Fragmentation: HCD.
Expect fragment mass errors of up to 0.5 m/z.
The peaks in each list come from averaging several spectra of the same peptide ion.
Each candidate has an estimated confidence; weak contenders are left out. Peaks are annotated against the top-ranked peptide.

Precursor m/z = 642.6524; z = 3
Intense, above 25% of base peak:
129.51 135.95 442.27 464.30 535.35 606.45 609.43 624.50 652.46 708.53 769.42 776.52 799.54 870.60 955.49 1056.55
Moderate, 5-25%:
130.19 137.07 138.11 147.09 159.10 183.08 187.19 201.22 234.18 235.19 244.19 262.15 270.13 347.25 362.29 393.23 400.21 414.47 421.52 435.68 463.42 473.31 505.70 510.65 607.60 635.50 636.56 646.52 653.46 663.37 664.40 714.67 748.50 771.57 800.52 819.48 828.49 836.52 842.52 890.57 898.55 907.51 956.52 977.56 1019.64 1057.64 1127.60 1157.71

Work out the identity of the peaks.
130.19: y1-17; 135.95: imm. Y; 147.09: y1; 244.19: a2 or y2-18; 262.15: y2; 270.13: b5(2+); 393.23: y3; 400.21: b7(2+); 442.27: b4; 464.30: y4; 535.35: y5; 606.45: y6; 607.60: y6+i; 624.50: a6; 652.46: b6; 653.46: b6+i; 769.42: y7; 771.57: a7; 799.54: b7 or y15(2+); 842.52: a8; 870.60: b8; 890.57: b17(2+); 898.55: y8; 955.49: y9; 956.52: y9+i; 1056.55: y10; 1057.64: y10+i; 1127.60: y11; 1157.71: b11

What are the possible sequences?
DRGLPLFATGEYAAAMDK, probability 99%

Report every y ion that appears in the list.
y1, y2, y3, y4, y5, y6, y7, y8, y9, y10 and y11.

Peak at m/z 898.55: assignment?
m/z: 898.55 | Ion: y8 | Description: the last 8 residues (EYAAAMDK), charge 1+

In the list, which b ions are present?
b4, b5, b6, b7, b8, b11 and b17.